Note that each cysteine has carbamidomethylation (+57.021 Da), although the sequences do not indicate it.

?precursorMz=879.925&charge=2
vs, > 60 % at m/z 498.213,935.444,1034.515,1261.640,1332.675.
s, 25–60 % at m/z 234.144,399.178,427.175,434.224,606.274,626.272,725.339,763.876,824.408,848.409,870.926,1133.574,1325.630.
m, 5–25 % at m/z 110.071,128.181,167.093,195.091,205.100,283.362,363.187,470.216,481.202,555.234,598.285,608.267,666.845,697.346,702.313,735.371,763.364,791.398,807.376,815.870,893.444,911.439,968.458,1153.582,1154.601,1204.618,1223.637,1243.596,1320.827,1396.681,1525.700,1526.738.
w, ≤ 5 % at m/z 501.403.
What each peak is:
  234.144 y2 +SK
  363.187 y3 +E
  434.224 y4 +A
  606.274 y6 +GD
  791.398 y8 +GK
  848.409 y9 +G
  935.444 y10 +S
  1034.515 y11 +V
  1133.574 y12 +V
  1204.618 y13 +A
  1261.640 y14 +G
  1332.675 y15 +A
  666.845 y15(2+)
  735.371 y16(2+) +H
  1526.738 y17 +G
  763.876 y17(2+)
  427.175 b4
  498.213 b5 +A
  555.234 b6 +G
  626.272 b7 +A
  725.339 b8 +V
  824.408 b9 +V
  911.439 b10 +S
  968.458 b11 +G
  1153.582 b13 +GK
  1325.630 b15 +GD
  1396.681 b16 +A
  1525.700 b17 +E
  763.364 b17(2+)
  608.267 b7-H2O
  205.100 a2
  399.178 a4
  470.216 a5
  697.346 a8
  870.926 precursor-H2O(2+)
  110.071 imm(H)
Putative IDs: {"TMGHAGAVVSGGKGDAESK": "very high"}
Modifications: none
Molecular formula: C71H119N23O27S
Intensity explained: 92%
Bond coverage: 14 of 18
Order not fixed by the main ion series: T1-M2, G12-K13, G14-D15, S18-K19

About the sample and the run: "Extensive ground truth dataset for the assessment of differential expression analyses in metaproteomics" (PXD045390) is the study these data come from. Digestion: trypsin. The instrument was Orbitrap Exploris 480, and the fragmentation method was HCD.